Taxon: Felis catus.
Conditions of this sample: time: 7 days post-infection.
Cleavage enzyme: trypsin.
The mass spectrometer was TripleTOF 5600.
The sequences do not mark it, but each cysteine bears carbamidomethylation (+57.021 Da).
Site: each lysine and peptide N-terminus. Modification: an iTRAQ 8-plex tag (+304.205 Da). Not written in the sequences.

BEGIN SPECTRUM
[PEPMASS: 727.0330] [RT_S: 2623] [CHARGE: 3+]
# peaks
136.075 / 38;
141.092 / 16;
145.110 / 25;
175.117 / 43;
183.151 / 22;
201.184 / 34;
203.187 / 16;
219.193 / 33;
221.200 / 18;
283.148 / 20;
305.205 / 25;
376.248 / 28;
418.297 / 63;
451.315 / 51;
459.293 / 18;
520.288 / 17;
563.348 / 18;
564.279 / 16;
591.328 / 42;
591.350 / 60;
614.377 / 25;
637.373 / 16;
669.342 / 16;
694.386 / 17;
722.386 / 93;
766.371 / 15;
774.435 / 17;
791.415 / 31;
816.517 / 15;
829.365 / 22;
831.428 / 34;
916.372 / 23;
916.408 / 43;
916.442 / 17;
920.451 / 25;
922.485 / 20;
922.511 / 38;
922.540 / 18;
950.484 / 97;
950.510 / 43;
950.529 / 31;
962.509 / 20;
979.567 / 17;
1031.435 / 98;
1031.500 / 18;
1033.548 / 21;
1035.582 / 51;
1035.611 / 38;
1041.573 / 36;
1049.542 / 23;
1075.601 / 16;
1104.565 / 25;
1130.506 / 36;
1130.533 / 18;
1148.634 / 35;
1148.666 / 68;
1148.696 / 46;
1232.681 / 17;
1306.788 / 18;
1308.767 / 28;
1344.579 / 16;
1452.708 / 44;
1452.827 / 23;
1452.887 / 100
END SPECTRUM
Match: ASGAMLDVVDSCSMLYR
Assignment confidence: 99%
Formula: C84[13C]7H151N24[15N]O30S3
Calculated mass: 2178.0426 Da
Precursor error: +15.8 ppm
Bonds covered: 11 of 16
Protein match: Tetratricopeptide repeat protein 38 (TTC38, A0ABI8A2Z4)
Measured neutral mass: 2178.077 Da
Explained peaks:
- 175.12: y1
- 669.34: y5
- 829.37: y6
- 916.41: y7
- 1031.44: y8
- 1130.51: y9
- 1344.58: y11
- 376.25: b1
- 591.35: b4
- 722.39: b5
- 950.48: b7
- 1049.54: b8
- 1148.63: b9
- 283.15: y4-NH3++
- 563.35: a4
- 694.39: a5
- 136.08: Y immonium